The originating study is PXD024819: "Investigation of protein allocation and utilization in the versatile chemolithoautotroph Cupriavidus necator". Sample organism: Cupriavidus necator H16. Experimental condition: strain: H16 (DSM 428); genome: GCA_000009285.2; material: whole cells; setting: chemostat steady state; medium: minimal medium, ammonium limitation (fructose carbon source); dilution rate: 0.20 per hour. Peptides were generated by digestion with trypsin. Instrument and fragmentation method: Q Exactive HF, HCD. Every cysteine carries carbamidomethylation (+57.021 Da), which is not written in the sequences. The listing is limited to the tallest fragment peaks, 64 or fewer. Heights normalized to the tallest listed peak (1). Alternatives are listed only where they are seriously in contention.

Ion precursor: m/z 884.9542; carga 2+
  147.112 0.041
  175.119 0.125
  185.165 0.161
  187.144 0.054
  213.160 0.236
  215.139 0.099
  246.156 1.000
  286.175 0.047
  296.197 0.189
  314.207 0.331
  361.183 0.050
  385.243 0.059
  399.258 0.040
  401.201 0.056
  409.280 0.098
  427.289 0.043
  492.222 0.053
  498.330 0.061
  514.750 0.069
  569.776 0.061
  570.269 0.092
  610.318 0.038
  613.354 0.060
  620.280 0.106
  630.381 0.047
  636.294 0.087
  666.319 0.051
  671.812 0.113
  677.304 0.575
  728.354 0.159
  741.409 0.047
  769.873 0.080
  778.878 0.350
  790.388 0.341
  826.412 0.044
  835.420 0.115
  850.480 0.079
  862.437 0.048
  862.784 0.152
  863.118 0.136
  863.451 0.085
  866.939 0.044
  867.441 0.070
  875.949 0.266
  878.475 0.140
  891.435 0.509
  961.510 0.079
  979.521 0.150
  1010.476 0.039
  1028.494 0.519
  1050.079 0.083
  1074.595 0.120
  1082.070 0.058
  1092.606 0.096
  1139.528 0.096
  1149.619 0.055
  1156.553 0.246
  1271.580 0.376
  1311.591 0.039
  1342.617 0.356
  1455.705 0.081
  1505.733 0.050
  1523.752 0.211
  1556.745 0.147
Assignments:
| m/z | ion |
|---|---|
| 175.119 | y(1) |
| 246.156 | y(2) |
| 361.183 | y(3) |
| 492.222 | y(4) |
| 620.280 | y(6) |
| 677.304 | y(7) |
| 790.388 | y(8) |
| 891.435 | y(9) |
| 1028.494 | y(10) |
| 514.750 | y(10)++ |
| 1156.553 | y(11) |
| 1271.580 | y(12) |
| 636.294 | y(12)++ |
| 1342.617 | y(13) |
| 671.812 | y(13)++ |
| 1455.705 | y(14) |
| 728.354 | y(14)++ |
| 1556.745 | y(15) |
| 778.878 | y(15)++ |
| 835.420 | y(16)++ |
| 213.160 | b(2) |
| 314.207 | b(3) |
| 427.289 | b(4) |
| 498.330 | b(5) |
| 613.354 | b(6) |
| 741.409 | b(7) |
| 878.475 | b(8) |
| 979.521 | b(9) |
| 1092.606 | b(10) |
| 1149.619 | b(11) |
| 1523.752 | b(15) |
| 1010.476 | y(10)-H2O |
| 1139.528 | y(11)-NH3 |
| 569.776 | y(11)-H2O++ |
| 570.269 | y(11)-NH3++ |
| 769.873 | y(15)-H2O++ |
| 826.412 | y(16)-H2O++ |
| 296.197 | b(3)-H2O |
| 409.280 | b(4)-H2O |
| 961.510 | b(9)-H2O |
| 1074.595 | b(10)-H2O |
| 1505.733 | b(15)-H2O |
| 185.165 | a(2) |
| 850.480 | a(8) |
| 875.949 | precursor-H2O++ |
| 187.144 | int(LT-CO) |
| 215.139 | int(LT) |
| 286.175 | int(TLA) |
| 399.258 | int(LTLA) |
| 401.201 | int(TLAD) |
Assignment: VLTLADQHTIGGAMDAR [99%]
Modifications: none | Molecular formula: C74H125N23O25S | Monoisotopic mass: 1767.8938 Da | Explained intensity: 90% | Bond coverage: 15 of 16 | Order not shown by the fragments: G12-A13